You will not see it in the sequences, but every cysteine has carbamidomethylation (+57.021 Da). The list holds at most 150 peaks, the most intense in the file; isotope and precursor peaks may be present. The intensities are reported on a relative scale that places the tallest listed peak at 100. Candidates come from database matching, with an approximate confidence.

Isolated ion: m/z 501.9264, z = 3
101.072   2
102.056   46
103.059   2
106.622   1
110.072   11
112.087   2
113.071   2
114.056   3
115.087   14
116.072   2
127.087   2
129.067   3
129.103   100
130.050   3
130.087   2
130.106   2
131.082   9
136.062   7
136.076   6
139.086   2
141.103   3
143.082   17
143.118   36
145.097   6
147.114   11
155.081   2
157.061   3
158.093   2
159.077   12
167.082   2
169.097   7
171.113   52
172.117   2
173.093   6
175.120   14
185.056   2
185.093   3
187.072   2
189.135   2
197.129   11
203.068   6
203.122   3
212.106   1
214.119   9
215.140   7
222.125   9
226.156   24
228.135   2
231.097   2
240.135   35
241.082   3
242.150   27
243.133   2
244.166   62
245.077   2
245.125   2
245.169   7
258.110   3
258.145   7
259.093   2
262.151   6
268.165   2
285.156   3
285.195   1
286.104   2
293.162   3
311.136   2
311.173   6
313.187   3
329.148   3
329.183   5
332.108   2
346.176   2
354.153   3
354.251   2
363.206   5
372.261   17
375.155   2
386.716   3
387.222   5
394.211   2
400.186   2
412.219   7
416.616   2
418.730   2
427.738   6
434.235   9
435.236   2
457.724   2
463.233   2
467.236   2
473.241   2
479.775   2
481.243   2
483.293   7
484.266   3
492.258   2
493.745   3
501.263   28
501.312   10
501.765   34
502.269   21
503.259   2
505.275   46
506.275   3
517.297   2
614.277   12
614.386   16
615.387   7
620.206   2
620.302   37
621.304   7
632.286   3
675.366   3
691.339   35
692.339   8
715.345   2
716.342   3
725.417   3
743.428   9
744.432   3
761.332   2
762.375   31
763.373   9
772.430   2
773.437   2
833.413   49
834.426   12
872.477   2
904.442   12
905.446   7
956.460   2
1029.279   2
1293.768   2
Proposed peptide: EKATSDEEIEKPK
Posterior probability: 90%
Modified residues: none
Error: +7.3 ppm
Matched intensity: 36%
Bonds covered: 8 of 12
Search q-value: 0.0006
Measured neutral mass: 1502.757 Da
Peaks accounted for:
m/z 147.11: y1
m/z 244.17: y2
m/z 372.26: y3
m/z 614.39: y5
m/z 743.43: y6
m/z 872.48: y7
m/z 258.15: b2
m/z 329.18: b3
m/z 632.29: b6
m/z 761.33: b7
m/z 129.10: y1-H2O
m/z 130.09: y1-NH3
m/z 226.16: y2-H2O
m/z 354.25: y3-H2O
m/z 483.29: y4-H2O
m/z 242.15: y4-H2O²⁺
m/z 725.42: y6-H2O
m/z 427.74: y7-H2O²⁺
m/z 240.14: b2-H2O
m/z 311.17: b3-H2O
m/z 412.22: b4-H2O
m/z 614.28: b6-H2O
m/z 102.06: a1
m/z 332.11: internal SDE
m/z 103.06: a1 13C
m/z 130.11: y1-H2O 13C
m/z 245.17: y2 13C
m/z 615.39: y5 13C
m/z 744.43: y6 13C

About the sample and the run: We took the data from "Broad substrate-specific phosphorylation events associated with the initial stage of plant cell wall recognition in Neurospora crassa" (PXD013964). Material from Neurospora crassa was analysed. Experimental condition: strain: FGSC 2489; genotype: wild type; medium: Vogel's salts, pre-grown on 2% sucrose; treatment: cellobiose; dose: 0.5%; time: 2 minute. Protease used: trypsin. The experiment used Q Exactive as its mass spectrometer.